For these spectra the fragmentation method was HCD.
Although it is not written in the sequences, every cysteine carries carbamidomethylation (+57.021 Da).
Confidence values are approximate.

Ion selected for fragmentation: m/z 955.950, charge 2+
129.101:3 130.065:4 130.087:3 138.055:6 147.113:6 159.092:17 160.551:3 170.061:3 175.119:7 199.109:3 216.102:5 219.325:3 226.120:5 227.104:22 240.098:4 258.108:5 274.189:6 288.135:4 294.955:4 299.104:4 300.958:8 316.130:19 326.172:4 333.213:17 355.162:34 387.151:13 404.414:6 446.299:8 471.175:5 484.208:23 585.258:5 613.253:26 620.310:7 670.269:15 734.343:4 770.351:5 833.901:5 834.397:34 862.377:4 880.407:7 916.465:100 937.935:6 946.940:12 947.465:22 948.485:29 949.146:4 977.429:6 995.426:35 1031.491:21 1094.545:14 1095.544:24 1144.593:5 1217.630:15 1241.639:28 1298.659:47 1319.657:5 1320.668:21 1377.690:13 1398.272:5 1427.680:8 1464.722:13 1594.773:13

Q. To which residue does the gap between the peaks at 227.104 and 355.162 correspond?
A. Subtraction gives 128.058, which matches the residue mass of glutamine (Q) (128.059).

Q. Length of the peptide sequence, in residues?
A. 17 residues.

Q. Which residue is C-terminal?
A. Lysine (K).

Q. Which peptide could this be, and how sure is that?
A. PEQEEGPLDPEEDLSVK
How sure: 0.99

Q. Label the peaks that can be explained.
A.
129.101  y1-H2O+
130.087  y1-NH3+
147.113  y1+
199.109  a2+
227.104  b2+
240.098  int(EQ-H2O)
258.108  int(EQ)
326.172  int(PLD)
333.213  y3+
355.162  b3+
387.151  int(EQE)
446.299  y4+
471.175  int(DPEE)
484.208  b4+
585.258  a5+
613.253  b5+
670.269  b6+
770.351  y14-NH3++
833.901  y15-H2O++
834.397  y15-NH3++
880.407  b8+
916.465  y8+
946.940  precursor-H2O++
977.429  b9-H2O+
995.426  b9+
1031.491  y9+
1144.593  y10+
1241.639  y11+
1298.659  y12+
1427.680  y13+

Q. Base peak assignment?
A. The signal at m/z 916.465 corresponds to y8+, namely the last 8 residues (PEEDLSVK), charge 1+.

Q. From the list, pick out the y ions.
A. y1, y3, y4, y8, y9, y10, y11, y12 and y13.

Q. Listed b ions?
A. b2, b3, b4, b5, b6, b8 and b9.